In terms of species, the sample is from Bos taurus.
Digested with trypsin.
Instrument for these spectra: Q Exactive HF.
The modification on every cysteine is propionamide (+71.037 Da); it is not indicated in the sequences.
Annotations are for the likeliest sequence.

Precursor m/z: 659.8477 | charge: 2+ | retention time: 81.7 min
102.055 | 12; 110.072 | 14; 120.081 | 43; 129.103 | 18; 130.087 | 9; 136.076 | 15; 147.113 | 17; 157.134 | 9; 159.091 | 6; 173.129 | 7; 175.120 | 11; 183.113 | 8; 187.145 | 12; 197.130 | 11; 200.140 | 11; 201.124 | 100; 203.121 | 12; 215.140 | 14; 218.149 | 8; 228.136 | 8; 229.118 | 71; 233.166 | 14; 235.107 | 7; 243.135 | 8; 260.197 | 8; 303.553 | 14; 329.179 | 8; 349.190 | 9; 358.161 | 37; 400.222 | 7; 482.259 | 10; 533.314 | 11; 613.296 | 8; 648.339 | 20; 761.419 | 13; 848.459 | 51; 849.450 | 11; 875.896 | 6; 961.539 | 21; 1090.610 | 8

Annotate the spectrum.
| m/z | ion |
|---|---|
| 147.113 | y1 +K |
| 218.149 | y2 +A |
| 349.190 | y3 +M |
| 533.314 | y5 +AL |
| 648.339 | y6 +D |
| 761.419 | y7 +I |
| 848.459 | y8 +S |
| 961.539 | y9 +I |
| 229.118 | b2 +DL |
| 358.161 | b3 +E |
| 129.103 | y1-H2O |
| 130.087 | y1-NH3 |
| 200.140 | y2-H2O |
| 201.124 | a2 |
| 215.140 | LE-CO internal |
| 243.135 | LE internal |
| 102.055 | immonium E |

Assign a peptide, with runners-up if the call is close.
DLEISIDALMAK
Estimated confidence: 99%
Alternative assignments: none found

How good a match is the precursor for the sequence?
Calculation gives m/z 659.8498, hence an error of -3.1 ppm.

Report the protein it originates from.
Unconventional myosin-VI (MYO6, E1BPK6), residues 873 to 884.